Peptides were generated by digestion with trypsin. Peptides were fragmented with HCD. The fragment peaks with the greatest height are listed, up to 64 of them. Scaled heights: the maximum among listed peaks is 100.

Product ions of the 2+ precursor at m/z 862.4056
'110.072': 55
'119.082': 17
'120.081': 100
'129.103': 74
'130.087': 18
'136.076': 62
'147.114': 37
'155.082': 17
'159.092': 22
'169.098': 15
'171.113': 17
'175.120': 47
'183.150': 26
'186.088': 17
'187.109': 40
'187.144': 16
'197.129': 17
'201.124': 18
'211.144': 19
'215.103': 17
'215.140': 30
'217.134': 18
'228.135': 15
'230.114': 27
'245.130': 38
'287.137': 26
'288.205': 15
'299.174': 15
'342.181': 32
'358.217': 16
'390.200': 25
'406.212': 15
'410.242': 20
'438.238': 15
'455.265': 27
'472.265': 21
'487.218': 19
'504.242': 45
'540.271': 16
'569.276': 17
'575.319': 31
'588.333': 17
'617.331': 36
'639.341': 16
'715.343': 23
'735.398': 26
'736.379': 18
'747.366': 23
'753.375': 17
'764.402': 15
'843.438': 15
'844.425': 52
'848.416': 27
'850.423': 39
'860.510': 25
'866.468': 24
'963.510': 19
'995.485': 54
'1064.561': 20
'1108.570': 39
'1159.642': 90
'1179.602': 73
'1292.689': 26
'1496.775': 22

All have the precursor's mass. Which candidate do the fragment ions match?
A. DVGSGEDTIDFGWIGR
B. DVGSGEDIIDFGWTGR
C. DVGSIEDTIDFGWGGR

DVGSGEDTIDFGWIGR (A).

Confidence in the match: fairly confident
Peak identities: 175.12 -> y1+, 588.33 -> y5+, 735.40 -> y6+, 850.42 -> y7+, 963.51 -> y8+, 1064.56 -> y9+, 1179.60 -> y10+, 215.10 -> b2+, 187.11 -> a2+, 120.08 -> imm F, 159.09 -> imm W